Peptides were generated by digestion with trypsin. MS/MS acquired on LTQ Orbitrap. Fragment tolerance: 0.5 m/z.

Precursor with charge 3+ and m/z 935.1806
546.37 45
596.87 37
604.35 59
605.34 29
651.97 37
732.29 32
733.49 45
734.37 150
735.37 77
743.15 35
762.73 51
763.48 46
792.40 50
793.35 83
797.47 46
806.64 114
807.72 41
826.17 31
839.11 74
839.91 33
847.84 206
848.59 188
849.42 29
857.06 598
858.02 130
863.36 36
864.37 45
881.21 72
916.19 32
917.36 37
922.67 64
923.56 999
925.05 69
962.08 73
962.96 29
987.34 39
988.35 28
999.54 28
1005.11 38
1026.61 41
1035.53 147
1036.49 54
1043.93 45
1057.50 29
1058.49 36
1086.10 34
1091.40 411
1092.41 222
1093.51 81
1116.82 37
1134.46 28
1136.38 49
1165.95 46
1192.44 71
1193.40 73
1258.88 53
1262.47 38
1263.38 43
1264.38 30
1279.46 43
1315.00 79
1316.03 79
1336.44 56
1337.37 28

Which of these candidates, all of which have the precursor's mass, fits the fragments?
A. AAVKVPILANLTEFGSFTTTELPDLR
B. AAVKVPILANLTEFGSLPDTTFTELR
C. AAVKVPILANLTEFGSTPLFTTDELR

C, which is AAVKVPILANLTEFGSTPLFTTDELR. The counts of b and y ions that match are 12 for A, 12 for B and 19 for C.

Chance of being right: 99%
Identified fragments: [(734.37, "b14^2+ or y6"), (792.40, "b8"), (806.64, "b16^2+ or y14^2+"), (847.84, "b17-H2O^2+"), (857.06, "b17^2+"), (881.21, "y7"), (1035.53, "b20^2+"), (1086.10, "b21^2+"), (1091.40, "y9"), (1092.41, "y9 isotope"), (1192.44, "y10"), (1279.46, "y11"), (1336.44, "y12"), (1337.37, "y12 isotope")]